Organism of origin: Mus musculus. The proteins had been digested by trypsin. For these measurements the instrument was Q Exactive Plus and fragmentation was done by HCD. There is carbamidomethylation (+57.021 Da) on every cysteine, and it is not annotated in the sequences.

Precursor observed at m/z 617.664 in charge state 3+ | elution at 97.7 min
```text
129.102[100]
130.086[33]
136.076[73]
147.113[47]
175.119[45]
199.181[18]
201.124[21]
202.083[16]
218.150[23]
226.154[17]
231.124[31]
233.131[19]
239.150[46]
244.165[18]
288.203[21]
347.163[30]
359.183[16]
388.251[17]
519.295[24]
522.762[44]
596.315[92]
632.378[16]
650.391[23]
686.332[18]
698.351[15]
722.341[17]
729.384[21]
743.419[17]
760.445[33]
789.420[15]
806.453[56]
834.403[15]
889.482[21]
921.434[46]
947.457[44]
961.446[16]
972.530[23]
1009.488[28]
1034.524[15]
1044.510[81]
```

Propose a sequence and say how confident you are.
{"QKHPDKDLEQLMGIAK": 0.99}

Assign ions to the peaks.
| m/z | ion |
|---|---|
| 129.10 | y1-H2O |
| 130.09 | y1-NH3 |
| 147.11 | y1 |
| 201.12 | y2-NH3 |
| 218.15 | y2 |
| 239.15 | b2-H2O |
| 359.18 | b6-NH3++ |
| 388.25 | y4 |
| 519.30 | y5 |
| 632.38 | y6 |
| 729.38 | y13++ |
| 743.42 | y7-NH3 |
| 760.45 | y7 |
| 889.48 | y8 |

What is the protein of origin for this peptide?
Sodium/calcium exchanger 2 (Slc8a2, Q8K596), residues 324 to 339; number of other genes with the same peptide: 1.